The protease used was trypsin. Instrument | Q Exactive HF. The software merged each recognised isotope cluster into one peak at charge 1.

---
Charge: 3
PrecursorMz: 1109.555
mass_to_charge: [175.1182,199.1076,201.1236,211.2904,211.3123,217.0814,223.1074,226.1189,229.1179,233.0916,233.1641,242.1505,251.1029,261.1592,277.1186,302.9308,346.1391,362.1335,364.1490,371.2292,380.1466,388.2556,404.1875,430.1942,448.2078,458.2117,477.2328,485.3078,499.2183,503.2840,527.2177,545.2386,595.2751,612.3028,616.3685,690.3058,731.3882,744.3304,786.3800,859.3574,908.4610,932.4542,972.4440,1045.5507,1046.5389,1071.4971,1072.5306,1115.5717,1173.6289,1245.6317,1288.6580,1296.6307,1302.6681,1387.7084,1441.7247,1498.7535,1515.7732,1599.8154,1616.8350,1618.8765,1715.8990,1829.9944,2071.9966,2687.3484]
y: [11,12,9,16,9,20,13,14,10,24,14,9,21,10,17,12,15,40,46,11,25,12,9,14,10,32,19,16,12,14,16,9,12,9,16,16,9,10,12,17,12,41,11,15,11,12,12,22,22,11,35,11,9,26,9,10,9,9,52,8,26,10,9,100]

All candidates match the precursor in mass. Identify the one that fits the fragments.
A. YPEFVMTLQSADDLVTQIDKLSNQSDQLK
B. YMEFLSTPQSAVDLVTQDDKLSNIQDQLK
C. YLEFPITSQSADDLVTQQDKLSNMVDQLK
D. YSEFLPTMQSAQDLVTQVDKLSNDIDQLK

Answer: D
Matches among the b and y ions: 3 for A, 3 for B, 3 for C and 16 for D.

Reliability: 0.99
Fragment matches: 199.1076 (internal-PT), 201.1236 (internal-VT), 217.0814 (internal-SE), 223.1074 (a2), 229.1179 (internal-DL), 233.0916 (b2-H2O), 233.1641 (internal-FL-CO), 242.1505 (internal-QL), 251.1029 (b2), 261.1592 (internal-FL), 277.1186 (internal-EF), 346.1391 (internal-SEF-H2O), 362.1335 (b3-H2O), 364.1490 (internal-SEF), 371.2292 (y3-NH3), 380.1466 (b3), 388.2556 (y3), 430.1942 (internal-LSND), 477.2328 (internal-SEFL), 499.2183 (a4), 503.2840 (y4), 527.2177 (b4), 545.2386 (internal-PTMQS), 616.3685 (y5), 731.3882 (y6), 932.4542 (y8), 1045.5507 (y9), 1115.5717 (y20++), 1173.6289 (y10), 1288.6580 (y11), 1498.7535 (y13-NH3), 1515.7732 (y13), 1599.8154 (y14-NH3), 1616.8350 (y14), 1715.8990 (y15), 2687.3484 (y24)